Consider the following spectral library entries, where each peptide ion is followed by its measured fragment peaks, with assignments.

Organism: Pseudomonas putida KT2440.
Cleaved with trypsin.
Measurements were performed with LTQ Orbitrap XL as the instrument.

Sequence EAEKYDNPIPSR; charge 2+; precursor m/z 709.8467
110.0712 41
129.1020 100
130.0862 5
147.1120 20
175.1189 15 y(1)
201.0864 12 b(2)
210.0243 12
240.1328 34
301.1274 10
359.2032 100 y(3)
545.2916 18 y(9)++
569.3406 47 y(5)
603.2736 5 b(5)-H2O
609.8060 5 y(10)++
683.3851 54 y(6)
700.8396 95 p-H2O++
798.4050 66 y(7)
961.4759 72 y(8)
1089.5505 4 y(9)
Estimated confidence: almost certain, 99%